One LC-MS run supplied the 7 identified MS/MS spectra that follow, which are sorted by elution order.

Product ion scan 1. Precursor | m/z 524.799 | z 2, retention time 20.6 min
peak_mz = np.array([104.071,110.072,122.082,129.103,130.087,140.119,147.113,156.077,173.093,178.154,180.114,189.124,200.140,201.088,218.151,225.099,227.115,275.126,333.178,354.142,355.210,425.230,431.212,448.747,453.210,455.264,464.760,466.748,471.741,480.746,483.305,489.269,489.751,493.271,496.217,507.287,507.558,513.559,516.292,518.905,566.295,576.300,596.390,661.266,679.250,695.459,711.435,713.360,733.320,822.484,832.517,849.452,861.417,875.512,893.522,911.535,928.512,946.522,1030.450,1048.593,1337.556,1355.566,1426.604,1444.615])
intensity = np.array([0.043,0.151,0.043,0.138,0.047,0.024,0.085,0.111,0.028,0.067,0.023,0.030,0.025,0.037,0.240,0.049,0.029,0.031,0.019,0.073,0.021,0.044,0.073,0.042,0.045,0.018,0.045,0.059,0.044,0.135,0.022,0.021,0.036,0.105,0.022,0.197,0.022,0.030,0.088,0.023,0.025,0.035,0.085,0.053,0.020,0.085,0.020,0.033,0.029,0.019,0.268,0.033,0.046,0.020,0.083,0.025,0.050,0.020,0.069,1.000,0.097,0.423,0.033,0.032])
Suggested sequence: SEHVLKKAH (confident)
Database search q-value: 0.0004
Ions assigned: 110.072 Imm-H, 156.077 y1, 227.115 y2, 354.142 b3, 355.210 y3, 453.210 b4, 483.305 y4, 566.295 b5, 596.390 y5, 695.459 y6, 822.484 b7, 832.517 y7, 875.512 b8-H2O, 893.522 b8, 1048.593 prec

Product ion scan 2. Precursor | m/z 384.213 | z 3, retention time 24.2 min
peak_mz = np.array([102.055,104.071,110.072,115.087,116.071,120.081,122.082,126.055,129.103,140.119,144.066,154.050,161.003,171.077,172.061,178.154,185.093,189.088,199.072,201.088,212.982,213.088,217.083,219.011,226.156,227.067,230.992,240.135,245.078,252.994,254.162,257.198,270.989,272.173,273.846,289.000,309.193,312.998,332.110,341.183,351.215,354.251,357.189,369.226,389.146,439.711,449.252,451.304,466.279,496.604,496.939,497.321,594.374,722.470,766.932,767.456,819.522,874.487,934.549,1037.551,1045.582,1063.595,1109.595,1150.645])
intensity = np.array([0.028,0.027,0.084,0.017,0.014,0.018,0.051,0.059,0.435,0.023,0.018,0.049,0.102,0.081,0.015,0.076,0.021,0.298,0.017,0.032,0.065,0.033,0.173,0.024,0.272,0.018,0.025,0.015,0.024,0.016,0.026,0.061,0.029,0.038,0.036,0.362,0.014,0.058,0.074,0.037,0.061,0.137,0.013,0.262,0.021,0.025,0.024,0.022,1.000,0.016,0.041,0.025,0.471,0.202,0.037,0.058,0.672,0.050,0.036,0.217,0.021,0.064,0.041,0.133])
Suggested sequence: SEDPKKPPRP (confident)
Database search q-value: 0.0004
Ions assigned: 102.055 Imm-E, 116.071 y1, 185.093 int(DP-CO), 189.088 a2, 199.072 b2-H2O, 213.088 int(DP), 217.083 b2, 226.156 int(PK), 227.067 int(ED-H2O), 245.078 int(ED), 254.162 y2-H2O, 257.198 int(KK), 272.173 y2, 273.846 y7+++, 332.110 b3, 341.183 int(DPK), 351.215 y3-H2O, 354.251 int(PKK), 369.226 y3, 449.252 y4-NH3, 451.304 int(PKKP), 466.279 y4, 594.374 y5, 722.470 y6, 819.522 y7, 934.549 y8, 1045.582 y9-H2O, 1063.595 y9

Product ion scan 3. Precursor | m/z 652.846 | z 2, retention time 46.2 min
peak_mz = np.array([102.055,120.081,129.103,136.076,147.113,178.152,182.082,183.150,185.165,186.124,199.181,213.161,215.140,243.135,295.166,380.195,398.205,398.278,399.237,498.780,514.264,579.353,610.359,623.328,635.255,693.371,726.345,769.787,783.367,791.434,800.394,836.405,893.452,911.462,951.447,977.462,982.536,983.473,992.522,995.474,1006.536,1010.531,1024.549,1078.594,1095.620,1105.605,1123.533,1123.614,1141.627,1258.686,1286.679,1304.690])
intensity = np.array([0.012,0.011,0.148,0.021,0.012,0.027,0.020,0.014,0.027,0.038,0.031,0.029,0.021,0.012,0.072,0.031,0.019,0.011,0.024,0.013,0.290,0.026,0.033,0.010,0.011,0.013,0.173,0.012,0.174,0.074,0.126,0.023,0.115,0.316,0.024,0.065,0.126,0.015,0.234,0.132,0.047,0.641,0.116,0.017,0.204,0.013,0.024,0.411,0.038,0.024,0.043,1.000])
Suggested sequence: RLEDPDGKVLY (confident)
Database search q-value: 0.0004
Ions assigned: 102.055 Imm-E, 136.076 Imm-Y, 182.082 y1, 185.165 int(VL-CO), 186.124 int(GK), 213.161 int(VL), 215.140 int(LE-CO), 243.135 int(LE), 295.166 y2, 398.205 int(PDGK), 398.278 int(GKVL), 399.237 b3, 514.264 b4, 579.353 y5, 610.359 int(PDGKVL), 726.345 b6, 783.367 b7, 791.434 y7, 893.452 b8-H2O, 911.462 b8, 982.536 a9, 992.522 b9-H2O, 1010.531 b9, 1095.620 a10, 1105.605 b10-H2O, 1123.614 b10, 1304.690 prec

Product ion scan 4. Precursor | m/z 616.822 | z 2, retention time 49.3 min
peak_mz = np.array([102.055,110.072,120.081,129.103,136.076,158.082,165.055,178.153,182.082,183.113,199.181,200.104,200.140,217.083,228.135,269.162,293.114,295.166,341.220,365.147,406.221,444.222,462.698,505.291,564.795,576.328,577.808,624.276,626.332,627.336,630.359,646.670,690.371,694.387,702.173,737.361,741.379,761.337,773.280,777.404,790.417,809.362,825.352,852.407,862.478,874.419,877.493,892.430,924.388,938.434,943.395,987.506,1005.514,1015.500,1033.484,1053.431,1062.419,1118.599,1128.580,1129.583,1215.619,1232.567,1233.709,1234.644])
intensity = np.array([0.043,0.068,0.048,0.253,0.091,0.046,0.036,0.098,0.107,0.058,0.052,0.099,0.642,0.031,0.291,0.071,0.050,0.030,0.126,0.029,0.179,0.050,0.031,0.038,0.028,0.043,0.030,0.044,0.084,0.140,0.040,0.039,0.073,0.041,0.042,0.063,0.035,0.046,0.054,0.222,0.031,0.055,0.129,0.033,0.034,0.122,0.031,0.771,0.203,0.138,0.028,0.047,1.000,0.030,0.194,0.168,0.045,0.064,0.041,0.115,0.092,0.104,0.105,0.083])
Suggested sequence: NLLDSNAVHHI (confident)
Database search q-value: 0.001
Ions assigned: 110.072 Imm-H, 200.140 a2, 228.135 b2, 269.162 y2, 341.220 b3, 406.221 y3, 505.291 y4, 576.328 y5, 690.371 y6, 777.404 y7, 874.419 y8-H2O, 892.430 y8, 987.506 y9-H2O, 1005.514 y9, 1118.599 y10

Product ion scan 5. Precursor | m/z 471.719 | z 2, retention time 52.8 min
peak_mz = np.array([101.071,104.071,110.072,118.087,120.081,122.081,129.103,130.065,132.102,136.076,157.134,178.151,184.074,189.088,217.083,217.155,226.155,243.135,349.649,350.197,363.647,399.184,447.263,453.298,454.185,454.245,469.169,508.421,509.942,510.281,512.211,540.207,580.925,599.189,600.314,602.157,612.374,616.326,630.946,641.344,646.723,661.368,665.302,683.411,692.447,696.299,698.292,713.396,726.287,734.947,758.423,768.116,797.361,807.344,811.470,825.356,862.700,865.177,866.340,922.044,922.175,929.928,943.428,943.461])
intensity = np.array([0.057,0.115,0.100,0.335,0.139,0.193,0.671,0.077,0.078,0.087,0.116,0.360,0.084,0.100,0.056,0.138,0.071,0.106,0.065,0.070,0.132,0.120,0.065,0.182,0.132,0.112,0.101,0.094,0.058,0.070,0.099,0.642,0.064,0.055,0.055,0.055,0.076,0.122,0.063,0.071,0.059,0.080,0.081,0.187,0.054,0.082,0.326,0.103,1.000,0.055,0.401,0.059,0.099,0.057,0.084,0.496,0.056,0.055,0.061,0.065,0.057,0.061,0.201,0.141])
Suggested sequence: SEDHAWVV (confident)
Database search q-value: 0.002
Ions assigned: 110.072 Imm-H, 118.087 y1, 189.088 a2, 217.083 b2, 217.155 y2, 363.647 b6++, 469.169 b4, 512.211 a5, 540.207 b5, 698.292 a6, 726.287 b6, 797.361 a7, 807.344 b7-H2O, 825.356 b7

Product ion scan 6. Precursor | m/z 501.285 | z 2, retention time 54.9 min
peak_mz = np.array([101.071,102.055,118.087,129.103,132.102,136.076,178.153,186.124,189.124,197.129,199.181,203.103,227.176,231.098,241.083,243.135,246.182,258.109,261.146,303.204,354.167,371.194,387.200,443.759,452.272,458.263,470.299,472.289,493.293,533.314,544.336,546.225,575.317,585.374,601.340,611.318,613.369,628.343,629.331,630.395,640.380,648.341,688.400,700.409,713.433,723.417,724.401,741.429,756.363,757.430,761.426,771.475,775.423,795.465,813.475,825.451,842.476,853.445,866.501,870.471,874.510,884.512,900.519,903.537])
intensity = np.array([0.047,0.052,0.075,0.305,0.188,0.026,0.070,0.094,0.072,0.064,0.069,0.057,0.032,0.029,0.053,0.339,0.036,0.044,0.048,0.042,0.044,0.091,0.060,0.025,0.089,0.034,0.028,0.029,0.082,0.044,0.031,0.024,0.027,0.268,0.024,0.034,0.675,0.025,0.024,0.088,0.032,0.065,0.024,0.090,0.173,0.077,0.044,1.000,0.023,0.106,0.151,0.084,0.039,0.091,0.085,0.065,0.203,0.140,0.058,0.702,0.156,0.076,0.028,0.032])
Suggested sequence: TERLIQEL (confident)
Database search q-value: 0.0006
Ions assigned: 101.071 Imm-Q, 102.055 Imm-E, 132.102 y1, 199.181 int(LI-CO), 203.103 a2, 227.176 int(LI), 231.098 b2, 243.135 y2-H2O, 258.109 int(QE), 261.146 y2, 371.194 y3-H2O, 387.200 b3, 585.374 a5, 613.369 b5, 713.433 a6, 723.417 b6-H2O, 724.401 b6-NH3, 741.429 b6, 771.475 y6, 842.476 a7, 853.445 b7-NH3, 870.471 b7, 900.519 y7
Probably co-isolated: KLLDMVGKV, charge 2, m/z 501.80; its peaks: 118.087 y1, 246.182 y2, 303.204 y3, 470.299 b4, 533.314 y5, 601.340 b5, 648.341 y6, 700.409 b6, 757.430 b7, 761.426 y7, 874.510 y8

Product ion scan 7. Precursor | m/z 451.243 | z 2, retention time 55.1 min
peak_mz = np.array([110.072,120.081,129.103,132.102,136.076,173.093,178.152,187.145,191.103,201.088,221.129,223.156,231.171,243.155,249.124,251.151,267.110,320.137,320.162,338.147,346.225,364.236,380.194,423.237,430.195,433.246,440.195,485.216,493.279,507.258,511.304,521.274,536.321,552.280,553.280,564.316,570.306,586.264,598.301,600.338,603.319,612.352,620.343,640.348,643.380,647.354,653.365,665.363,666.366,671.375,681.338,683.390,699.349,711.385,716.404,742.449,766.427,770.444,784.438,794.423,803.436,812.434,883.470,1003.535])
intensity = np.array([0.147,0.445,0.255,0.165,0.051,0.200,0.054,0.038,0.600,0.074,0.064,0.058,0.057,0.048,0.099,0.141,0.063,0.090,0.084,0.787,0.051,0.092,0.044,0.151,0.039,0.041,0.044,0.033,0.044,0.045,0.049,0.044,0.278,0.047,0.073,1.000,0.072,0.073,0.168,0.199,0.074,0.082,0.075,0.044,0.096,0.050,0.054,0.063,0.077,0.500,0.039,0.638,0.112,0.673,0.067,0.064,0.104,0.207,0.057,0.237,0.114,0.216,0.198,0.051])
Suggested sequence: AEHILFTA (confident)
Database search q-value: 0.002
Ions assigned: 110.072 Imm-H, 120.081 Imm-F, 173.093 a2, 191.103 y2, 201.088 b2, 221.129 int(FT-CO), 223.156 int(HI-CO), 249.124 int(FT), 251.151 int(HI), 267.110 int(EH), 320.137 b3-H2O, 320.162 y3-H2O, 338.147 b3, 364.236 int(HIL), 380.194 int(EHI), 433.246 y4-H2O, 493.279 int(EHIL), 511.304 int(HILF), 536.321 a5, 564.316 b5, 683.390 y6-H2O, 711.385 b6, 784.438 a7, 794.423 b7-H2O, 812.434 b7

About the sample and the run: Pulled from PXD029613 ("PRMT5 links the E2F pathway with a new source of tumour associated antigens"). The sample is from Homo sapiens. Sample details: strain: HCT116; material: colon cancer cells. Protease digestion: not performed. The instrument in this experiment was Orbitrap Fusion Lumos.